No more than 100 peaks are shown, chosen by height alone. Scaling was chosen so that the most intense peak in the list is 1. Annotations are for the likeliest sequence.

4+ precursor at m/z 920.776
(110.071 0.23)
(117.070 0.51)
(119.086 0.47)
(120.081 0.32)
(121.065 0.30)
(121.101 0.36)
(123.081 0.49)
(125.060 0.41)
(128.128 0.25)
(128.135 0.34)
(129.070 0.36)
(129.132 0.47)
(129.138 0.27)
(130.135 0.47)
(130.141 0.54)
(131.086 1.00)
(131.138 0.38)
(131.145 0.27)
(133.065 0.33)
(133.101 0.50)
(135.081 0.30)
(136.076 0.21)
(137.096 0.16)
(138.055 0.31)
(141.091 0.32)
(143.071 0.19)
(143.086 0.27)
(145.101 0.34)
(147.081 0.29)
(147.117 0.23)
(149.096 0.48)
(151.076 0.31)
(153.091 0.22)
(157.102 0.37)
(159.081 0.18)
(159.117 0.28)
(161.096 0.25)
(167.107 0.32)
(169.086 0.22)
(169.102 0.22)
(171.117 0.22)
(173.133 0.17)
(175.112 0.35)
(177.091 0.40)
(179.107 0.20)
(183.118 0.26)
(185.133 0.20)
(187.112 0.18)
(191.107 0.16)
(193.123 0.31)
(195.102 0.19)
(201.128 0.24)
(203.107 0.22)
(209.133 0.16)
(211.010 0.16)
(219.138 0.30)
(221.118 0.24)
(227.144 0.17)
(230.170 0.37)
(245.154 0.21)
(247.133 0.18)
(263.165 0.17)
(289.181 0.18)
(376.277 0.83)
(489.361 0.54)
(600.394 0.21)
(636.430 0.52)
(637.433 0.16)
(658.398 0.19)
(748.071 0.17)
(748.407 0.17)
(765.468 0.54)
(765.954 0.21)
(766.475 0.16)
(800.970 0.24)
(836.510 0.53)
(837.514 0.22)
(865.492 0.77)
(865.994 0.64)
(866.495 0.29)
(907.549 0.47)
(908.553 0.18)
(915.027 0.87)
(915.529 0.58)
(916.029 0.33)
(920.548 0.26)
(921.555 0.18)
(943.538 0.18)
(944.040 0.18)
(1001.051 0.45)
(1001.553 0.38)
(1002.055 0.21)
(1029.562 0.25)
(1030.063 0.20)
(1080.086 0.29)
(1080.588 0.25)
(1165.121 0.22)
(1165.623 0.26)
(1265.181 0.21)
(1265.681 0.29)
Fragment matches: {"376.277": "y1", "489.361": "y2", "636.430": "y3", "765.468": "y4", "836.510": "y5", "907.549": "y6", "658.398": "b4", "600.394": "b7^2", "800.970": "b11^2", "865.492": "b12^2", "915.027": "b13^2", "943.538": "b14^2", "1001.051": "b15^2", "1029.562": "b16^2", "1080.086": "b17^2", "1165.121": "b19-H2O^2", "1265.181": "b21-H2O^2", "120.081": "imm(F)", "230.170": "whole tag", "128.128": "tag reporter", "128.135": "tag reporter", "129.132": "tag reporter", "129.138": "tag reporter", "130.135": "tag reporter", "130.141": "tag reporter", "131.138": "tag reporter", "131.145": "tag reporter", "637.433": "y3 13C", "766.475": "y4 13C", "837.514": "y5 13C", "865.994": "b12^2 13C", "866.495": "b12^2 13C2", "908.553": "y6 13C", "915.529": "b13^2 13C", "916.029": "b13^2 13C2", "944.040": "b14^2 13C", "1001.553": "b15^2 13C", "1002.055": "b15^2 13C2", "1030.063": "b16^2 13C", "1080.588": "b17^2 13C", "1165.623": "b19-H2O^2 13C", "1265.681": "b21-H2O^2 13C"}
Match: [+229.1629]-TLVDIAK[+229.1629]SQDAEVGDGTTSVTLLAAEFLK[+229.1629] - firm, 99%
Formula: C155[13C]12H278N35[15N]3O53; Monoisotopic mass: 3679.0540 Da; Matched intensity: 48%; Cleavages seen: 15 of 28; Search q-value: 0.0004; Taxon: Mus musculus; Order not shown by the fragments: T1-D4, I5-K7, S8-A11, T18-L23

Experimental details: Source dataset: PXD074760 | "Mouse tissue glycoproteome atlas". The sample comes from Mus musculus. This study builds a tissue-resolved N-glycoproteome and proteome atlas of adult male and female C57BL/6N mice across 19 tissues to find sex-linked glycosylation differences. For each tissue, digests from five male and five female mice plus a pooled reference were TMT11plex-labelled, then analysed as HILIC-enriched glycopeptide and unenriched peptide fractions. RIPA lysis, acetone precipitation, reduction/alkylation, trypsin digestion, TMT11plex labelling per tissue (5 male, 5 female, pooled reference), ZIC-HILIC glycopeptide enrichment; nanoLC on Aurora column, Orbitrap Exploris 240, positive DDA, stepped HCD for glycopeptides. Sample conditions: strain: C57BL/6N; material: small intestine; extract: glycopeptide enriched (ZIC-HILIC); sex: 5 male and 5 female mice plus pooled reference in one TMT set. Protease for the digest: trypsin. Measured on Orbitrap Exploris 240 (HCD).